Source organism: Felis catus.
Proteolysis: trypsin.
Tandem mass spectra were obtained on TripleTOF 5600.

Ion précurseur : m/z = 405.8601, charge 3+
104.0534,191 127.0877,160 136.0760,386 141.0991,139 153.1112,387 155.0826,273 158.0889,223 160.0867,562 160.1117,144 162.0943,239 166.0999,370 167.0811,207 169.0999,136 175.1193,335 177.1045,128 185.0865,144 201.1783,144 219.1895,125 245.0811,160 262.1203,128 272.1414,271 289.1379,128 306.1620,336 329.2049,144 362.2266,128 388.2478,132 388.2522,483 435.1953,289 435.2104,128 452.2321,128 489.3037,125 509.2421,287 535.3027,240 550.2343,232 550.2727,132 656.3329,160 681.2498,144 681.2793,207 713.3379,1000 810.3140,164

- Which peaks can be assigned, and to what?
  * 175.1193 = y1 +R
* 306.1620 = y2 +M
* 435.1953 = y3 +E
* 550.2343 = y4 +D
* 681.2793 = y5 +M
* 810.3140 = y6 +E
* 535.3027 = b2 +[+304.2054]-TE
* 289.1379 = y2-NH3
* 104.0534 = imm(M)

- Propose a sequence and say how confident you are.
  [+304.2054]-TEMDEMR 99%

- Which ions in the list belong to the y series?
  y1, y2, y3, y4, y5 and y6.

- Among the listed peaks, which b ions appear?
  b2.

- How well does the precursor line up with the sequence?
  The computed m/z is 405.8599; the error is therefore +0.5 ppm.

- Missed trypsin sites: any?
  No.